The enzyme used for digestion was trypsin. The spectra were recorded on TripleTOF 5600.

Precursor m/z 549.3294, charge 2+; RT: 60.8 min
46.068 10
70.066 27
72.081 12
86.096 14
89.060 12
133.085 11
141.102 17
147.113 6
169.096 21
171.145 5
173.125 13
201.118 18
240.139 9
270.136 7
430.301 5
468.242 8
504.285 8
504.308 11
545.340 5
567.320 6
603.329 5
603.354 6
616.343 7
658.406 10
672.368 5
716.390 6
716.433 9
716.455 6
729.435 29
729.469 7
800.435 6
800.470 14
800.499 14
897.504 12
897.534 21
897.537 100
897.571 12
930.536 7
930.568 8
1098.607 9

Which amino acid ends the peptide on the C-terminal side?
Residue: lysine (K).

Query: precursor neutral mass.
From (m/z − 1.00728) × 2 we get 1096.644 Da.

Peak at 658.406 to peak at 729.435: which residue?
Taking the difference yields 71.029, in agreement with alanine (A), residue mass 71.037.

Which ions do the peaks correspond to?
897.54: y9
729.44: y7
70.07: Imm-P
169.10: int PA
201.12: b2
141.10: int PA-28
86.10: Imm-L/I
800.50: y8
173.13: a2
72.08: Imm-V
658.41: y6
468.24: int PAAID
567.32: int PAAIDV
147.11: y1
430.30: y4
545.34: y5

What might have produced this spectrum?
VTPAAIDVIAK (firm, 99%)

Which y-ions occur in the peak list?
y1, y4, y5, y6, y7, y8 and y9.

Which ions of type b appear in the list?
b2.